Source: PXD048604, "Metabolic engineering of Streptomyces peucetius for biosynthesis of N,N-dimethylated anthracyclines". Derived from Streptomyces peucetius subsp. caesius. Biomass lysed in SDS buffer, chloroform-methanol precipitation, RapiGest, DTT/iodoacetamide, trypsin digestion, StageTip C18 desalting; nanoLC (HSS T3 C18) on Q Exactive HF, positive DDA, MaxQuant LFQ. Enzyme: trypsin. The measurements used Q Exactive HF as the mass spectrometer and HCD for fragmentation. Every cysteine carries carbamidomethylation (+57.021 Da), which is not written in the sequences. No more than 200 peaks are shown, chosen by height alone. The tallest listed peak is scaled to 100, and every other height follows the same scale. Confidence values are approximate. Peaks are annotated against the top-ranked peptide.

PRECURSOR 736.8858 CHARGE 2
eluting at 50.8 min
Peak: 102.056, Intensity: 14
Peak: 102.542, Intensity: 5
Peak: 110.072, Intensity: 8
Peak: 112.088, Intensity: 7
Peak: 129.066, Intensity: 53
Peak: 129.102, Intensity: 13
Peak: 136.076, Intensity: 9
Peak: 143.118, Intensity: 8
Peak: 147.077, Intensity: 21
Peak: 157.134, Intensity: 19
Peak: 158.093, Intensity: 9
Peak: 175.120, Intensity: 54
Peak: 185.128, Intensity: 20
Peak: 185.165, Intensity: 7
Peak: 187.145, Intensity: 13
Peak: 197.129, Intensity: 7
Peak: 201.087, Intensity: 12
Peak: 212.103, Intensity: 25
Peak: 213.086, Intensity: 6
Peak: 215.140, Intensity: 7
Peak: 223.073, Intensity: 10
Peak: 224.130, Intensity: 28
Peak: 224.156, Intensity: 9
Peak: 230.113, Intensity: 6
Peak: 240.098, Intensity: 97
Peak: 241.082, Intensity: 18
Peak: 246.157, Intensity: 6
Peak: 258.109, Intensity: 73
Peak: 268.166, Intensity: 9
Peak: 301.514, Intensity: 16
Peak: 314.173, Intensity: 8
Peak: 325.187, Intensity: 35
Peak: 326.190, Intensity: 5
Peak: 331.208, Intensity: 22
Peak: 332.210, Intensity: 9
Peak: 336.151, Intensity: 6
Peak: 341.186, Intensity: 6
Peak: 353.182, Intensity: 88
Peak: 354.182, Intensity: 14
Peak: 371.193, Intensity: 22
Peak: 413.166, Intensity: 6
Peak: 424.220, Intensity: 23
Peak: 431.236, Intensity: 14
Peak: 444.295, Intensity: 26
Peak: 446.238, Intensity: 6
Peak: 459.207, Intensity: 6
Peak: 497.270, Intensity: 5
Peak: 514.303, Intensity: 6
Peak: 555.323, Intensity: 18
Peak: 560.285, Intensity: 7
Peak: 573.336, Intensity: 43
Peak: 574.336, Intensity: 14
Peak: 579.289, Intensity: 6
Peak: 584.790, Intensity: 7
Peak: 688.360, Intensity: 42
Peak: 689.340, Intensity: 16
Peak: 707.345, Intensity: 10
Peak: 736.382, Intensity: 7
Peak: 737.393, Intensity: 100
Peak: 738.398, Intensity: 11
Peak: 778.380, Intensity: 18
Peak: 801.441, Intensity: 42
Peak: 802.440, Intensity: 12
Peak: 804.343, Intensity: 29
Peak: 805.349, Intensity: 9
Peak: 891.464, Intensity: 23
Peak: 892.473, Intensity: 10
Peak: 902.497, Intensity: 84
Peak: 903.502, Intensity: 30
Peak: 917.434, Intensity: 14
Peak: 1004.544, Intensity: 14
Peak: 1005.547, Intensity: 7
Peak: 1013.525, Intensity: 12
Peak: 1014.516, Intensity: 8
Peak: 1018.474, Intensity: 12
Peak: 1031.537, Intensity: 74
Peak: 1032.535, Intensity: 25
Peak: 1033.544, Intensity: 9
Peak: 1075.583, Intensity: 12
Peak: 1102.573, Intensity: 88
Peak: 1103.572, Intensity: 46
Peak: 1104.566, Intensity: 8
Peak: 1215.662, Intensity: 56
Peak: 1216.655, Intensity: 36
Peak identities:
m/z 175.12: y1 +R
m/z 331.21: y3 +GV
m/z 444.30: y4 +I
m/z 573.34: y5 +E
m/z 688.36: y6 +D
m/z 801.44: y7 +L
m/z 902.50: y8 +T
m/z 1031.54: y9 +E
m/z 1102.57: y10 +A
m/z 1215.66: y11 +L
m/z 258.11: b2 +EQ
m/z 371.19: b3 +L
m/z 158.09: y1-NH3
m/z 555.32: y5-H2O
m/z 1013.53: y9-H2O
m/z 1014.52: y9-NH3
m/z 240.10: b2-H2O
m/z 241.08: b2-NH3
m/z 353.18: b3-H2O
m/z 424.22: b4-H2O
m/z 102.06: a1
m/z 230.11: a2
m/z 157.13: int(LA-CO)
m/z 185.13: int(LA)
m/z 187.15: int(TL-CO)
m/z 197.13: int(TL-H2O)
m/z 201.09: int(AE)
m/z 215.14: int(TL)
m/z 314.17: int(LAE)
m/z 459.21: int(ETLD)
m/z 112.09: Imm-R-NH3
m/z 332.21: y3 isotope
m/z 354.18: b3-H2O isotope
m/z 574.34: y5 isotope
m/z 802.44: y7 isotope
m/z 903.50: y8 isotope
m/z 1032.54: y9 isotope
m/z 1033.54: y9 2nd isotope
m/z 1103.57: y10 isotope
m/z 1104.57: y10 2nd isotope
m/z 1216.66: y11 isotope
ID: EQLAETLDEIGVR (confidence 0.99)
Mods: none
Elemental formula: C62H105N17O24
Monoisotopic mass: 1471.7518 Da
Explained intensity: 66%
Observed mass: 1471.757 Da
Residues whose order the peaks leave open: E1-Q2, G11-V12